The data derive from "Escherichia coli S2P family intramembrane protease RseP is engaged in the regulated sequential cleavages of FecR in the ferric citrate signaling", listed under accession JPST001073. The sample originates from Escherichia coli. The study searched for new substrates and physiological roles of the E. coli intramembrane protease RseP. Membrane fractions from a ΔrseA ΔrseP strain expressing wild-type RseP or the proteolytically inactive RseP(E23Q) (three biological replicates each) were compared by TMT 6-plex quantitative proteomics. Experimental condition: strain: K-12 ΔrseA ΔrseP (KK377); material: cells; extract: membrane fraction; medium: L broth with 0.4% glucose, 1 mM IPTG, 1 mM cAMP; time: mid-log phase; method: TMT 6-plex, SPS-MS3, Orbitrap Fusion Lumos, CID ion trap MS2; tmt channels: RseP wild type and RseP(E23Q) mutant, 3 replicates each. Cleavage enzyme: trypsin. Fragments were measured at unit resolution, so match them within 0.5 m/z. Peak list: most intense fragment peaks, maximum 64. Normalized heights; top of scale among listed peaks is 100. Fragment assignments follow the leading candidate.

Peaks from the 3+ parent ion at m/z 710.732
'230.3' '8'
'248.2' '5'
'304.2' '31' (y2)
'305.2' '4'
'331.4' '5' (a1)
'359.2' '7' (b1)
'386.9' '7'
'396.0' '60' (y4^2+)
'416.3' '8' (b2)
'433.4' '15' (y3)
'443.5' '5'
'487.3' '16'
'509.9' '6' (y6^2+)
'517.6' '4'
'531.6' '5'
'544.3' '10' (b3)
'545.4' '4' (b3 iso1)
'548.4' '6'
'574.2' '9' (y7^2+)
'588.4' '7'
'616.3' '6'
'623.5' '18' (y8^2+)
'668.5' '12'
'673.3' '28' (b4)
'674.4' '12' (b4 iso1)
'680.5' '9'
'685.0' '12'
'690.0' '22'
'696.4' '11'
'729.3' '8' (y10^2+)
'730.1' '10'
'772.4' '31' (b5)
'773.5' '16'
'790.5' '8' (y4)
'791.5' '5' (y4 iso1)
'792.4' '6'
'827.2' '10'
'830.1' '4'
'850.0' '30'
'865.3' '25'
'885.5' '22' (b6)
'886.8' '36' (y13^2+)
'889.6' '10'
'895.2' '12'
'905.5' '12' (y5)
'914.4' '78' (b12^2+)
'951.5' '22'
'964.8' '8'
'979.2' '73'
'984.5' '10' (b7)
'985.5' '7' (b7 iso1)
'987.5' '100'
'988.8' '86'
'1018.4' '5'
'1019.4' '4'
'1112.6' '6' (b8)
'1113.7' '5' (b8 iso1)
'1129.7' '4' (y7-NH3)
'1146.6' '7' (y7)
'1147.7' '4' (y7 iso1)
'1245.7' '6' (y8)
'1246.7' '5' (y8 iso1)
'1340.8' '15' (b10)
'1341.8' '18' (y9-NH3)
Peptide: [+229.1629]-EGQEVIVQIDK[+229.1629]EER [secure]
Mods: a TMT 6/10/11-plex tag on the N-terminus and a TMT 6/10/11-plex tag on K11; Calculated monoisotopic mass: 2129.1734 Da; Bond coverage: 12 of 13; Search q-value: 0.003; Protein: Ribonuclease E (rne, P21513); Protein positions: 96-109; Protein's organism: Escherichia coli; Precursor neutral mass: 2129.174 Da; Residues the ladder does not order: E13-R14